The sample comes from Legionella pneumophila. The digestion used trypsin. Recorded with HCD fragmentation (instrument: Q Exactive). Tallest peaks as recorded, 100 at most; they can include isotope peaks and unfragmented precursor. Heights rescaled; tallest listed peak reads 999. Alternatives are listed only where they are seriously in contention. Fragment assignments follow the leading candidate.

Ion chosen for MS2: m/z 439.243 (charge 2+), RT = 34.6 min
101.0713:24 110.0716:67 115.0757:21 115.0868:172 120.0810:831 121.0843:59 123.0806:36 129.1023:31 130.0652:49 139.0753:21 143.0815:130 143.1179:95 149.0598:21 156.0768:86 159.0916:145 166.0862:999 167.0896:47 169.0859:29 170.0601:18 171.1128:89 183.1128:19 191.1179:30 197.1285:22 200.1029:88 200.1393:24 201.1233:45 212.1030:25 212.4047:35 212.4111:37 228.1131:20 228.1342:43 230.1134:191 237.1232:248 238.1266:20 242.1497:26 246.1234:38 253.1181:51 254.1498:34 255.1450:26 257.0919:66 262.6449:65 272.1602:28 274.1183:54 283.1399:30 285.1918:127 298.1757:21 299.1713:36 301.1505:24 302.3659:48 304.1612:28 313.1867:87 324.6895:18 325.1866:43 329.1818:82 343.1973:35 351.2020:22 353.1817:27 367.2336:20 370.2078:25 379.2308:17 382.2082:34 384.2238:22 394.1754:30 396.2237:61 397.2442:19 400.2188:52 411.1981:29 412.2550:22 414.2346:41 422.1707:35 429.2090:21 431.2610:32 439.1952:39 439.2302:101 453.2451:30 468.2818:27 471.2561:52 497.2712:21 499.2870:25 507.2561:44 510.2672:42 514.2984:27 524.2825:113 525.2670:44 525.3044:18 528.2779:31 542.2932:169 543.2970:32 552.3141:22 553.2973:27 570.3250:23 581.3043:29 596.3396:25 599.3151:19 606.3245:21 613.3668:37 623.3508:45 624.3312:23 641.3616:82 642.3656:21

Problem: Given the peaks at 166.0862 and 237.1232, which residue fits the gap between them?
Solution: Gap 71.0370: alanine (A), residue mass 71.0371.

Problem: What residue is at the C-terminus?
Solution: Phenylalanine [F].

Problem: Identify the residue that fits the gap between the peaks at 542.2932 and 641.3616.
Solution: The gap is 99.0684, which matches valine (V), residue mass 99.0684.

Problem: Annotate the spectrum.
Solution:
y1 +F: 166.0862
y2 +A: 237.1232
b2 +AA: 143.0815
b3 +G: 200.1029
b4 +I: 313.1867
b5 +T: 414.2346
b6 +Q: 542.2932
b7 +V: 641.3616
b5-H2O: 396.2237
b6-H2O: 524.2825
b6-NH3: 525.2670
b7-H2O: 623.3508
b7-NH3: 624.3312
a2: 115.0868
a4: 285.1918
a6: 514.2984
a7: 613.3668
int GI-CO: 143.1179
int GI: 171.1128
int QV-CO: 200.1393
int TQ-H2O: 212.1030
int QV: 228.1342
int TQ: 230.1134
int AGI: 242.1497
int GIT-H2O: 254.1498
int GIT: 272.1602
int QVA: 299.1713
int ITQ-H2O: 325.1866
int TQV: 329.1818
int ITQ: 343.1973
int GITQ: 400.2188
immonium Q: 101.0713
immonium F: 120.0810
immonium F 13C: 121.0843
y1 13C: 167.0896
y2 13C: 238.1266
b6 13C: 543.2970
b7 13C: 642.3656

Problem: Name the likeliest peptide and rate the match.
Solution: {"AAGITQVAF": 0.99}

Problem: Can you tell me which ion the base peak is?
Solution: The peak at m/z 166.0862 is assigned to y1, which represents the last residue (F), charge 1+.

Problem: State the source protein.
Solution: Large ribosomal subunit protein uL18 (rplR, Q5ZYM7), residues 86 to 94.